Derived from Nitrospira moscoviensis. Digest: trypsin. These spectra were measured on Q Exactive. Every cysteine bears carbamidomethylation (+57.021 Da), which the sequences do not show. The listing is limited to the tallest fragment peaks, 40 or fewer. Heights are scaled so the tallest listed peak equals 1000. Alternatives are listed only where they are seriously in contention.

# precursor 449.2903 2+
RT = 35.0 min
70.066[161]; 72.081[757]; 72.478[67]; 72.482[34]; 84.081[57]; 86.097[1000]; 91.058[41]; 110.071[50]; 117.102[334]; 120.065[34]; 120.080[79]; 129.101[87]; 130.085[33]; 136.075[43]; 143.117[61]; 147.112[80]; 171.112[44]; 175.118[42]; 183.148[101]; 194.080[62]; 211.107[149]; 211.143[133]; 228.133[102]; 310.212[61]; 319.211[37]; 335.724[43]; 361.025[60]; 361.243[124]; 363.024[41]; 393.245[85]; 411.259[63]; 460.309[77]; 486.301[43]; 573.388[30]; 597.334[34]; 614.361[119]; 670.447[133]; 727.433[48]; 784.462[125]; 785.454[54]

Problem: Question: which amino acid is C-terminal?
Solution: Lysine, i.e. K.

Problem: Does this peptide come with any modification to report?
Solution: No modifications to list.

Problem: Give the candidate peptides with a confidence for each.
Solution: VQPIVTLK
ID confidence: 99%

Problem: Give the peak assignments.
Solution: y1 = 147.11; y3 = 361.24; y4 = 460.31; y6 = 670.45; y6^2 = 335.72; b2 = 228.13; y1-H2O = 129.10; y1-NH3 = 130.09; b2-NH3 = 211.11; PI-CO internal = 183.15; PI internal = 211.14; PIV internal = 310.21; PIVT internal = 411.26; imm(P) = 70.07; imm(V) = 72.08; imm(K-NH3) = 84.08; imm(L/I) = 86.10

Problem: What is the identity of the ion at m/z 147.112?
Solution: m/z 147.112 is y1: the last residue (K), charge 1+.